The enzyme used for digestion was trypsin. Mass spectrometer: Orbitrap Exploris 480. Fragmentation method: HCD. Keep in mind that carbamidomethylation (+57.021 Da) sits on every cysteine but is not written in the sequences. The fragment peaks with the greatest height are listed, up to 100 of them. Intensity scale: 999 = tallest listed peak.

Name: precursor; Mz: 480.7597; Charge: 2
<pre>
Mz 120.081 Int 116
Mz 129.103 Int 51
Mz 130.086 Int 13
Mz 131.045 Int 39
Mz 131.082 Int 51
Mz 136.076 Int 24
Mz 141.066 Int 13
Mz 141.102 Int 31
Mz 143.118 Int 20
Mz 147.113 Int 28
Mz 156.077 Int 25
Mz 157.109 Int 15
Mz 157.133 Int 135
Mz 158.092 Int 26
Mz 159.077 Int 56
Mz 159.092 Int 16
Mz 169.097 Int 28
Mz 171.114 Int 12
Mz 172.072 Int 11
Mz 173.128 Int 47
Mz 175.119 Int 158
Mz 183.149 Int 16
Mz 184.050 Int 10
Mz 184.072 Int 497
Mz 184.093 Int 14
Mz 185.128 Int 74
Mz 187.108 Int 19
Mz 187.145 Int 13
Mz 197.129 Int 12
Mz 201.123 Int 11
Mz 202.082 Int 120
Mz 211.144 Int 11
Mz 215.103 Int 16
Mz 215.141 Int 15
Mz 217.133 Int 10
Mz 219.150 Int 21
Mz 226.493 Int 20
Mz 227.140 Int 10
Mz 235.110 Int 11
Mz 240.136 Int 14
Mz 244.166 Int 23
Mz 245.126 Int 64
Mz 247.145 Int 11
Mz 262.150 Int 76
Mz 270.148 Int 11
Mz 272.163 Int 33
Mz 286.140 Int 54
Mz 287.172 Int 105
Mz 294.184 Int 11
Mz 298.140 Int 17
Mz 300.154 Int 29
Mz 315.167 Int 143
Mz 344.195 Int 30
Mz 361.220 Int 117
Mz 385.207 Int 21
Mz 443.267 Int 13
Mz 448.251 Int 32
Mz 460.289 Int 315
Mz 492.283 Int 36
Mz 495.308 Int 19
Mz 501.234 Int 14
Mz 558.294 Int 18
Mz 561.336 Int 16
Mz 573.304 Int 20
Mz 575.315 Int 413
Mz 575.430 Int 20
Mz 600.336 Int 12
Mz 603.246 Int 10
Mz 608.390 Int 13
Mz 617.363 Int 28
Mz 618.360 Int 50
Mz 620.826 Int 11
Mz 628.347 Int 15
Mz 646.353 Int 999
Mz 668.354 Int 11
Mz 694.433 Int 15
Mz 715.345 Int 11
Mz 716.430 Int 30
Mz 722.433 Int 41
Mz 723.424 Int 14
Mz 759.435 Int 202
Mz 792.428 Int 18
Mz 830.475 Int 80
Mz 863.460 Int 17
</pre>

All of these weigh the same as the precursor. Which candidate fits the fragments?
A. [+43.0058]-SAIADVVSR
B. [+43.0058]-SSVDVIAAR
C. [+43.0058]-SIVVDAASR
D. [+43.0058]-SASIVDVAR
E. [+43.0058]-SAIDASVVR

Which one? A, [+43.0058]-SAIADVVSR.

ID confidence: 0.90
What each peak is: 131.045 [b1], 157.109 [y1-H2O], 157.133 [AI-CO internal], 158.092 [y1-NH3], 169.097 [VS-H2O internal], 175.119 [y1], 184.072 [b2-H2O], 185.128 [AI internal], 187.108 [VS internal], 202.082 [b2], 215.103 [DV internal], 245.126 [y2-NH3], 262.150 [y2], 286.140 [ADV internal], 287.172 [a3], 300.154 [IAD internal], 315.167 [b3], 344.195 [y3-NH3], 361.220 [y3], 385.207 [ADVV internal], 460.289 [y4], 501.234 [b5], 558.294 [y5-NH3], 575.315 [y5], 628.347 [y6-H2O], 646.353 [y6], 759.435 [y7], 830.475 [y8]